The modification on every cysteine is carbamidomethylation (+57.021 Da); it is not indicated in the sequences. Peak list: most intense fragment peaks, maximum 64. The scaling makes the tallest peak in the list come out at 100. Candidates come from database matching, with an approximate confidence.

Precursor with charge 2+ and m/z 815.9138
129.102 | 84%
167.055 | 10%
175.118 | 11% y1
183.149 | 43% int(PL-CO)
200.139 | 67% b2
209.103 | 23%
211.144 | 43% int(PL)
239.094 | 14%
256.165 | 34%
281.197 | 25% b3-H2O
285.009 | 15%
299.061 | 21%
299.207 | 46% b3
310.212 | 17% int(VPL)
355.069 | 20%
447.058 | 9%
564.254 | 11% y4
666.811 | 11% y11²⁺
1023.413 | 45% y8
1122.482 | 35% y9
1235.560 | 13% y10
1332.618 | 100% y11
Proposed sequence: AKVPLVSNEECQTR
P(correct): 99%
Mods: only the fixed ones
Molecular formula: C67H115N21O24S
Calculated monoisotopic mass: 1629.8145 Da
Intensity explained: 67%
Bond coverage: 7 of 13
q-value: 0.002
Source protein: Coagulation factor XI (F11, Q91Y47)
Location: 534-547
Measured neutral mass: 1629.813 Da
Order taken from the database: A1-K2, S7-E10, C11-T13

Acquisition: Taxon: Mus musculus. Citrated plasma diluted, heparin affinity chromatography, 2 M NaCl eluate adsorbed on StrataClean beads, on-bead trypsin digestion, yeast enolase spike; nanoLC C18 2 h gradient, Q Exactive top10 data-dependent acquisition, Top3 label-free quantification. Experimental condition: strain: CD1; material: plasma; extract: heparin-bound fraction; health: normal pancreas. Digested with trypsin. Instrument = Q Exactive.